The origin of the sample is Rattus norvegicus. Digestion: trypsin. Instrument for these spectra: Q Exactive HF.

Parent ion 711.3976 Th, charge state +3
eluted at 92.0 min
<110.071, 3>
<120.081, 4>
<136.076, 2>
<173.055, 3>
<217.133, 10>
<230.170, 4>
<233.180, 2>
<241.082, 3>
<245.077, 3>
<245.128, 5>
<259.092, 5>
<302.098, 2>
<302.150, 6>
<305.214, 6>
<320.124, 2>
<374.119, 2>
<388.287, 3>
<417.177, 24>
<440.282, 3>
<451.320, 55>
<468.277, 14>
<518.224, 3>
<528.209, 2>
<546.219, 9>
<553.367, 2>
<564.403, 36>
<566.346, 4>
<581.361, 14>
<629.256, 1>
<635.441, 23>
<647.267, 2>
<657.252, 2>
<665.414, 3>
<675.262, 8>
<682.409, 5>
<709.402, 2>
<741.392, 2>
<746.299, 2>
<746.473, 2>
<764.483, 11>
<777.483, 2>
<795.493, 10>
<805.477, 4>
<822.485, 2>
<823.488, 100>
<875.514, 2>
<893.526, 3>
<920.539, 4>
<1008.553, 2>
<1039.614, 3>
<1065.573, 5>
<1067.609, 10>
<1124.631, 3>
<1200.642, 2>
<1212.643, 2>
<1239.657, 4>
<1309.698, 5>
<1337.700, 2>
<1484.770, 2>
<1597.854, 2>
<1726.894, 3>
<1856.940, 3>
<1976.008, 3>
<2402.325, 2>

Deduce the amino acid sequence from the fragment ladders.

Charge 3+ and m/z 711.3976 put the neutral mass of the precursor at 2131.171 Da.

Reading the y ions from the C-terminus, with water plus a proton (19.018) as the start:
y1 451.320: +432.302 = K(+304.21)
y2 564.403: +113.083 = L/I
y3 635.441: +71.038 = A
y4 764.483: +129.042 = E
y5 893.526: +129.043 = E
y6 1008.553: +115.027 = D
y7 1065.573: +57.020 = G
y8 1212.643: +147.070 = F
y9 1309.698: +97.055 = P
MH+ exceeds the last y ion by 822.48, corresponding to an unresolved gap

b series, N-terminal end first, starting from the mass of a proton (1.007):
b1 468.277: +467.270 = Y with the terminal +304.21
b2 581.361: +113.084 = L/I
b4 823.488: +242.127 = possibly E + L/I (order not shown)
b5 920.539: +97.051 = P
b6 1067.609: +147.070 = F
b7 1124.631: +57.022 = G
b8 1239.657: +115.026 = D

These steps get as far as [+304.2071]-YL<242.127>PFGDEEALK[+304.2071], leaving the gaps open. L is written for L/I.

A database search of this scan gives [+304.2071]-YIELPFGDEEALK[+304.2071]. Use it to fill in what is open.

The gap of 242.127 is EL, calculated 242.127.
Peptide mass: 2131.170 Da (calculated).

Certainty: almost certain, 99%
Fragment assignments: 120.081 -> Imm-F, 136.076 -> Imm-Y, 173.055 -> int(GD), 217.133 -> int(PF-CO), 241.082 -> int(EE-H2O), 245.077 -> int(DE), 245.128 -> int(PF), 259.092 -> int(EE), 302.098 -> int(GDE), 302.150 -> int(PFG), 305.214 -> intact tag, 320.124 -> int(FGD), 374.119 -> int(DEE), 417.177 -> int(PFGD), 440.282 -> a1, 451.320 -> y1, 468.277 -> b1, 546.219 -> int(PFGDE), 553.367 -> a2, 564.403 -> y2, 581.361 -> b2, 635.441 -> y3, 675.262 -> int(PFGDEE), 682.409 -> a3, 746.473 -> y4-H2O, 764.483 -> y4, 795.493 -> a4, 805.477 -> b4-H2O, 823.488 -> b4, 875.514 -> y5-H2O, 893.526 -> y5, 920.539 -> b5, 1008.553 -> y6, 1039.614 -> a6, 1065.573 -> y7, 1067.609 -> b6, 1124.631 -> b7, 1212.643 -> y8, 1239.657 -> b8, 1309.698 -> y9